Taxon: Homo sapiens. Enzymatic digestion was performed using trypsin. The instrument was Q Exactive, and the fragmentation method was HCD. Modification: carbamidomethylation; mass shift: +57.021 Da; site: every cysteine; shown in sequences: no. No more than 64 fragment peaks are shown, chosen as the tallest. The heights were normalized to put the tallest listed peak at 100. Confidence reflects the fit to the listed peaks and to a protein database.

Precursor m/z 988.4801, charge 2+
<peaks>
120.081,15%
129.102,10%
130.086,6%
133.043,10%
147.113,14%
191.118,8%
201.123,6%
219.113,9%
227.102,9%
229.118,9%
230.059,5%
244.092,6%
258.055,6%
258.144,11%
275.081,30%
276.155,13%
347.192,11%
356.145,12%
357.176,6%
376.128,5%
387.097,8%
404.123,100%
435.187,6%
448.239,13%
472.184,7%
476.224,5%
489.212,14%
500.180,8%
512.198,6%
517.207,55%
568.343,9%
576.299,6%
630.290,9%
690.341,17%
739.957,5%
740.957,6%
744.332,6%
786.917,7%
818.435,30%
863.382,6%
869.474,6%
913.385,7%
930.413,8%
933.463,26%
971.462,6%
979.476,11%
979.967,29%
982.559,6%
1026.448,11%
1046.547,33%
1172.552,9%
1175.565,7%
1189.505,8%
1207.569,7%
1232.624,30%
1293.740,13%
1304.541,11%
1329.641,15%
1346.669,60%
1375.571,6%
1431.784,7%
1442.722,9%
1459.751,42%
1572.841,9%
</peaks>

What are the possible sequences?
CNEIINWLDKNQTAEK
P(correct): 0.99
Other contenders: -

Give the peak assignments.
147.113: y1, 276.155: y2, 347.192: y3, 448.239: y4, 576.299: y5, 690.341: y6, 818.435: y7, 933.463: y8, 1046.547: y9, 1232.624: y10, 1346.669: y11, 1459.751: y12, 1572.841: y13, 786.917: y13(2+), 275.081: b2, 404.123: b3, 517.207: b4, 630.290: b5, 744.332: b6, 930.413: b7, 129.102: y1-H2O, 130.086: y1-NH3, 258.144: y2-H2O, 1329.641: y11-NH3, 1442.722: y12-NH3, 258.055: b2-NH3, 387.097: b3-NH3, 500.180: b4-NH3, 913.385: b7-NH3, 133.043: a1, 376.128: a3, 489.212: a4, 979.476: precursor-H2O(2+), 979.967: precursor-NH3(2+), 201.123: int LD-CO, 229.118: int LD, 244.092: int NE, 357.176: int NEI

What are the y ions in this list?
y1, y2, y3, y4, y5, y6, y7, y8, y9, y10, y11, y12 and y13.

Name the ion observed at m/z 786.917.
Ion: y13(2+). m/z: 786.917. Corresponds to the last 13 residues (IINWLDKNQTAEK), charge 2+.

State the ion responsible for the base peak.
Ion b3 is the peak at m/z 404.123: the first 3 residues (CNE), charge 1+.